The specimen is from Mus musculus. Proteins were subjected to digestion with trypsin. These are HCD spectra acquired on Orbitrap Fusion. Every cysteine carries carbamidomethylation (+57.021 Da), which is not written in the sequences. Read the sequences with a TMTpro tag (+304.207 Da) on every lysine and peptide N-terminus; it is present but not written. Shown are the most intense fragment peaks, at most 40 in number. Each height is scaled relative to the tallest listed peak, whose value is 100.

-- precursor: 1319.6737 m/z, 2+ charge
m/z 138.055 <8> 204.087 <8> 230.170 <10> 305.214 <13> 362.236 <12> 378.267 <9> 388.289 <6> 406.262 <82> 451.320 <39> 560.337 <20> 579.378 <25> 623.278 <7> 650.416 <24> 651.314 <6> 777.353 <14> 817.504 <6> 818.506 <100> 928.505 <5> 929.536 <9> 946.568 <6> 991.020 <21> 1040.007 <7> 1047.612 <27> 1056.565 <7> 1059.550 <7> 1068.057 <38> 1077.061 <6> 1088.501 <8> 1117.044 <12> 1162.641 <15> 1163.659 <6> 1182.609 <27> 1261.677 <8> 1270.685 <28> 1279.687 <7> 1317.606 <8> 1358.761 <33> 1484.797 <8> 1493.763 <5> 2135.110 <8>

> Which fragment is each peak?
- y1 +K, 451.320
- y2 +Q, 579.378
- y3 +A, 650.416
- y5 +PA, 818.506
- y6 +Q, 946.568
- y7 +T, 1047.612
- y8 +D, 1162.641
- y10 +PV, 1358.761
- y17^2, 1040.007
- y19^2 +PG, 1117.044
- b1 +T, 406.262
- b3 +PG, 560.337
- b7, 928.505
- b8 +Q, 1056.565
- y6-NH3, 929.536
- y12-H3PO4, 1484.797
- y17-H3PO4^2, 991.020
- y19-H3PO4, 2135.110
- y19-H3PO4^2, 1068.057
- b10-H3PO4, 1182.609
- b13-H3PO4, 1493.763
- a1, 378.267
- prec-H3PO4^2, 1270.685
- tag ion, 305.214

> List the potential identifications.
TPGPPSSQGS(+79.97)PVDTQPAAQK
Confidence in the match: secure, 99%

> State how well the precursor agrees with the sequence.
m/z (calc) = 1319.6721; error = +1.2 ppm.